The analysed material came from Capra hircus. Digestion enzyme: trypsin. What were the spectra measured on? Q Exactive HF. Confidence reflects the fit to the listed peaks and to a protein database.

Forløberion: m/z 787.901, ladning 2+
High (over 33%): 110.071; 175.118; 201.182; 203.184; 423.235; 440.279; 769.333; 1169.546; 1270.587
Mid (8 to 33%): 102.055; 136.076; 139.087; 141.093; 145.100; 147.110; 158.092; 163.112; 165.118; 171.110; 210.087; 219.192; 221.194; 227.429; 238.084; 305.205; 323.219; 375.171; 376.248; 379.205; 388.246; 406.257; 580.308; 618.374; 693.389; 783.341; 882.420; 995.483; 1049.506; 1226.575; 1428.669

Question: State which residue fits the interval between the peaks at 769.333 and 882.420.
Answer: Gap: 113.087 | Match: leucine or isoleucine (L/I) | Residue mass: 113.084

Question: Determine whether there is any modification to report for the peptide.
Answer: Yes. Present: an iTRAQ 8-plex tag on the N-terminus, propionamide on C2 and carbamidomethylation on C5.

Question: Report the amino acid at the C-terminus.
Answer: Arginine, R.

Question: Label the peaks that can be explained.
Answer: {"158.092": "y1-17", "175.118": "y1", "406.257": "b1", "423.235": "y3", "580.308": "b2", "693.389": "b3", "769.333": "y6", "882.420": "y7", "995.483": "y8", "1169.546": "y9"}

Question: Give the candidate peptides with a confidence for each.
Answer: (itraq8)-TC(pam)LIC(cam)ADTFR (confidence 90%)

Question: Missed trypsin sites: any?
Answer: None present.

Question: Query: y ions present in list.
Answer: y1, y3, y6, y7, y8 and y9.

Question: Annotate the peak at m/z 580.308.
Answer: It is b2 at m/z 580.308: the first 2 residues (TC), charge 1+.